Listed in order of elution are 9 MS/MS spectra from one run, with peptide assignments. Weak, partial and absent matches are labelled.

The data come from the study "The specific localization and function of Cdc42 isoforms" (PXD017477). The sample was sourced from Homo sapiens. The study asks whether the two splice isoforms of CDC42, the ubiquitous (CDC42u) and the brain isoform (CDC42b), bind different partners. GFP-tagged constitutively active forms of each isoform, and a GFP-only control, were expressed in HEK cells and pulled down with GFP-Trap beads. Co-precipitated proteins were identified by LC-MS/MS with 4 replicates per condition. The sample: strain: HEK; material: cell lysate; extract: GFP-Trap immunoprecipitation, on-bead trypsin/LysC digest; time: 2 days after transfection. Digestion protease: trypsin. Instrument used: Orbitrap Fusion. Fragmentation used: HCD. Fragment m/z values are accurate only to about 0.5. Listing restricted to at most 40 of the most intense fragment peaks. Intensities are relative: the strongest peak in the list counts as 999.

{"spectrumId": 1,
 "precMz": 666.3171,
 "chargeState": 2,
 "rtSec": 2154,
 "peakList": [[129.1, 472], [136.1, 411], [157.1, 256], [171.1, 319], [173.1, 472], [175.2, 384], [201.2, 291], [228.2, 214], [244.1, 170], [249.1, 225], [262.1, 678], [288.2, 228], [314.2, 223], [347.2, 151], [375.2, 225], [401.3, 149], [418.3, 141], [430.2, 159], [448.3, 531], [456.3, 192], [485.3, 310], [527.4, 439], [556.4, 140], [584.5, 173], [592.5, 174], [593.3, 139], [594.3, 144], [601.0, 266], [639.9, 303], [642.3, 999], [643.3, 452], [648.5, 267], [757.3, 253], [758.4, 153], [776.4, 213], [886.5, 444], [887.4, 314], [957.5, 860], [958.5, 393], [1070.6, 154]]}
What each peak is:
642.3 y5
957.5 y8
262.1 b3
643.3 y5 M+1
886.5 y7
958.5 y8 M+1
175.2 y1
887.4 y7 M+1
157.1 y1-18
757.3 y6
288.2 y2
375.2 b4
244.1 b3-18
1070.6 y9
758.4 y6 M+1
347.2 a4
418.3 a5
Peptide matches:
1. SCALAEDPQELR (0.90)

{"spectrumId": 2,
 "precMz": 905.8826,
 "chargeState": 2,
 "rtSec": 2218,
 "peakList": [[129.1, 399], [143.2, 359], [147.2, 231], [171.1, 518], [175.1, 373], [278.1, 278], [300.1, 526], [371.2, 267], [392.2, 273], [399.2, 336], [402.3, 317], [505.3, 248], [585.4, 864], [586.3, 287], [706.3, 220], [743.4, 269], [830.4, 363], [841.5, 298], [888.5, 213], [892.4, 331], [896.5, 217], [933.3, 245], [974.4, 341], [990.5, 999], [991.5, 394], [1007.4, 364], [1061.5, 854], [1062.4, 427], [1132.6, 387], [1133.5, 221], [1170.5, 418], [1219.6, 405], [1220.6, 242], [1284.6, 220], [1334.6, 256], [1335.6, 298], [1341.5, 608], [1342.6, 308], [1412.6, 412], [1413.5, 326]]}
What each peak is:
990.5 y10
585.4 y5
1061.5 y11
1062.4 y11 M+1
1219.6 y13
991.5 y10 M+1
1132.6 y12
175.1 y1
830.4 y8
586.3 y5 M+1
278.1 y2
743.4 y7
1334.6 y14
933.3 y9
1220.6 y13 M+1
1133.5 y12 M+1
Peptide matches:
1. GNSSMDSAAGCSGTPPICR (0.90)

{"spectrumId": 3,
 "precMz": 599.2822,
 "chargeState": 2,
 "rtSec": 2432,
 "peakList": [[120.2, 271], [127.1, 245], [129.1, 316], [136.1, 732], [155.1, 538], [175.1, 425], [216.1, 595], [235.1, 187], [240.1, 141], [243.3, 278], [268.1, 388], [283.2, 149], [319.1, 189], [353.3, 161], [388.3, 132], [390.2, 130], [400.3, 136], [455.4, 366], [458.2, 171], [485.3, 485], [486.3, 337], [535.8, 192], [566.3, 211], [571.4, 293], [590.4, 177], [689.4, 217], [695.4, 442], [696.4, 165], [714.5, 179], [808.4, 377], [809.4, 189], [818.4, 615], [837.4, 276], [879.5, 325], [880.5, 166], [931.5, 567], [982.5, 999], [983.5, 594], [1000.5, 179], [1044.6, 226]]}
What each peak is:
982.5 y8
136.1 imm(Y)
216.1 b2
983.5 y8 M+1
695.4 y5
175.1 y1
808.4 y6
879.5 y7
566.3 y4
319.1 b3
809.4 y6 M+1
590.4 parent-18^2
880.5 y7 M+1
696.4 y5 M+1
390.2 b4
Peptide matches:
1. SQCALEEYVR (0.90)

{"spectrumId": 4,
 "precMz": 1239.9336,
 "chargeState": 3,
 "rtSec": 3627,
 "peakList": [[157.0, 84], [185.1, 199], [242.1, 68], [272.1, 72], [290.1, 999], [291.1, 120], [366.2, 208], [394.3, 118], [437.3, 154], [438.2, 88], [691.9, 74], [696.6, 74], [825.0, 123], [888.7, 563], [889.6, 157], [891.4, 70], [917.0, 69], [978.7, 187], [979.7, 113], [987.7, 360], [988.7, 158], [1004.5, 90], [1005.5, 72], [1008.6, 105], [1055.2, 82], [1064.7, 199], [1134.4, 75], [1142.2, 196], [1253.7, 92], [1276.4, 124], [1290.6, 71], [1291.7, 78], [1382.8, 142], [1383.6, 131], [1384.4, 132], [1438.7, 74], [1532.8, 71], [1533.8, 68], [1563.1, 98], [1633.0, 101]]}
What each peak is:
290.1 y3
888.7 b18^2
987.7 b20^2
366.2 b3
1064.7 b22^2
978.7 b20-18^2
437.3 y4
1382.8 b14
1383.6 b14 M+1
1276.4 b26^2
1008.6 b30^3
1004.5 b10
691.9 b14^2
272.1 y3-18
1005.5 b10 M+1
891.4 b9
Peptide matches:
1. VEHPNGTGVLGPHSPPAQPTPGPPDNTLQETGTFPSS (0.90)
Calculated mass: 3716.7707 Da
Residues whose order the peaks leave open: V1-H3, P4-V9, G11-S14, P15-Q18, P19-T20, P21-G22, P23-N26, T27-E30, T31-T33, P35-S37

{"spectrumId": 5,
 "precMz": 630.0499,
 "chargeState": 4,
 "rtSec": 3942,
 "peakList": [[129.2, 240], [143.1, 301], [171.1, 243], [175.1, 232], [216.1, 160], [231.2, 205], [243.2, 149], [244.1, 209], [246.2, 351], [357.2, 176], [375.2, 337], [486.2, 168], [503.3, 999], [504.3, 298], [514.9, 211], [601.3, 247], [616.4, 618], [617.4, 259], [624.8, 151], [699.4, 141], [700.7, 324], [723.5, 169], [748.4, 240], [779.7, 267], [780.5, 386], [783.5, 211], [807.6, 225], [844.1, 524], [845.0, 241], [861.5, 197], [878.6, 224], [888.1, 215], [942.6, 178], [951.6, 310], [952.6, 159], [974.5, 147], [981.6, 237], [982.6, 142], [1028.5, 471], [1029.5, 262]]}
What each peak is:
503.3 y4
616.4 y5
844.1 b15^2
246.2 y2
375.2 y3
700.7 y18^3
951.6 b17^2
143.1 a2
504.3 y4 M+1
779.7 b14^2
617.4 y5 M+1
601.3 y10^2
171.1 b2
981.6 y17^2
175.1 y1
878.6 b16-18^2
244.1 a3
357.2 y3-18
723.5 b13^2
486.2 y4-17
Peptide matches:
1. VATFHDCEDAARELQSQIQEAR (0.90)

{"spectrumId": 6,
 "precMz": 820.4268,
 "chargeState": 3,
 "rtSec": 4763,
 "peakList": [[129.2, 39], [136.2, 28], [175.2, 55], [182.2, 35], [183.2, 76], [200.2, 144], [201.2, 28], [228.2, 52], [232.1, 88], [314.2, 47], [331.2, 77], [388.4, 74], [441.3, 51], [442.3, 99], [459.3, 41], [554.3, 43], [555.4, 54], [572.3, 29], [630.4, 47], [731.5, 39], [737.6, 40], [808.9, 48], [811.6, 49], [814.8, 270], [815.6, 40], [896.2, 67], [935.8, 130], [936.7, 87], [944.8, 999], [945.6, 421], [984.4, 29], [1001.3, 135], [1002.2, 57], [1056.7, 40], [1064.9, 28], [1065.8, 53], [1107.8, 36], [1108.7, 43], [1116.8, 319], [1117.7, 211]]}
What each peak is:
944.8 y17^2
1116.8 y20^2
814.8 parent-18^3
200.2 a2
1001.3 y18^2
935.8 y17-18^2 or y17-17^2
442.3 b4-17
388.4 y3
896.2 y16^2
175.2 y1
555.4 b5-17
228.2 b2
441.3 b4-18
554.3 b5-18
459.3 b4
737.6 y13^2
572.3 b5
136.2 imm(Y)
Peptide matches:
1. QVCQLPGLFSYAQHIASIDGRR (0.90)

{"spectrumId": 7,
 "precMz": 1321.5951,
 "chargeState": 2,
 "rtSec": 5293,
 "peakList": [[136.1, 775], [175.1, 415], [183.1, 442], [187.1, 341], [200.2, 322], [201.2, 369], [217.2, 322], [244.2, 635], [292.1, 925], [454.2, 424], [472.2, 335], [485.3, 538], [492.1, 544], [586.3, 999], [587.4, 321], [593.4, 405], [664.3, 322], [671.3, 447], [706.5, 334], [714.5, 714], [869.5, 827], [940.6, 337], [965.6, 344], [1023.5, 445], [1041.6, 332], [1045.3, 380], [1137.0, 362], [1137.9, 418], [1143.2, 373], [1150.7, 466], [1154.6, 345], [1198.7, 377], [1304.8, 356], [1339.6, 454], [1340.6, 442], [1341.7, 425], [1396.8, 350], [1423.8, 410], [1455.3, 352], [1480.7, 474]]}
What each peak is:
292.1 b2
492.1 b4
1339.6 y13
1340.6 y13 M+1
965.6 y9
Peptide matches:
1. YQAEINDLENLGEMGSGTCGQVWK (0.60)

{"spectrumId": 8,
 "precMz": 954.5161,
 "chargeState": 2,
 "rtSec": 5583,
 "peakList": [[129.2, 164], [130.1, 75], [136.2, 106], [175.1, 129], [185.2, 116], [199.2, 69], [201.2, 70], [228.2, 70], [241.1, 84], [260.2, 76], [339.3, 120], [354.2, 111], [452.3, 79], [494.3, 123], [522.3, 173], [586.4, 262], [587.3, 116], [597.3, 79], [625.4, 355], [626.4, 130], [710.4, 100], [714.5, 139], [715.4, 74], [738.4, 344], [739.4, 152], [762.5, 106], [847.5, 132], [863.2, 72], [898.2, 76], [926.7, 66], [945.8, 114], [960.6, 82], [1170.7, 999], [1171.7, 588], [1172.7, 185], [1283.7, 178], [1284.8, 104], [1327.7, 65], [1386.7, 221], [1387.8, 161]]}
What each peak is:
1170.7 y10
1171.7 y10 M+1
625.4 b6
738.4 b7
1386.7 y12
1283.7 y11
522.3 b5
1387.8 y12 M+1
739.4 b7 M+1
847.5 y7
626.4 b6 M+1
175.1 y1
494.3 a5
185.2 b2
945.8 parent-18^2
762.5 y13^2
1284.8 y11 M+1
710.4 a7
960.6 y8
597.3 a6
898.2 y16^2
228.2 a3
Peptide matches:
1. IAAEHCIPLLTSLLEER (0.90)

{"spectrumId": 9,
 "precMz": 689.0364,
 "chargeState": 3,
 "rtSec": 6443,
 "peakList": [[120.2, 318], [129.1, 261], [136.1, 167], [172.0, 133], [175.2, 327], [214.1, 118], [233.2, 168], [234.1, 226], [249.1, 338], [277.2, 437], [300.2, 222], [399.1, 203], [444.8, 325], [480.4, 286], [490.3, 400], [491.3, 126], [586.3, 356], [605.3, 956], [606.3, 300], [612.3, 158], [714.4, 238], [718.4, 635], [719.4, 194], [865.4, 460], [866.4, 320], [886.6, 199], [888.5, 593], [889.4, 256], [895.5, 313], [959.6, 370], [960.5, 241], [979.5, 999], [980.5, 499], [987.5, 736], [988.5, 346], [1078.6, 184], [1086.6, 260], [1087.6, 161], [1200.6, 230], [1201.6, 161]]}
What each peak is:
979.5 y8
605.3 y5
987.5 b8
718.4 y6
888.5 b7
980.5 y8 M+1
865.4 y7
277.2 b2
490.3 y4
959.6 y16^2
988.5 b8 M+1
249.1 a2
175.2 y1
444.8 b7^2
866.4 y7 M+1
120.2 imm(F)
606.3 y5 M+1
1086.6 b9
889.4 b7 M+1
1200.6 b10
719.4 y6 M+1
1078.6 y9
1087.6 b9 M+1
1201.6 b10 M+1
491.3 y4 M+1
Peptide matches:
1. FEVLRENVVNFIDCLVR (0.90)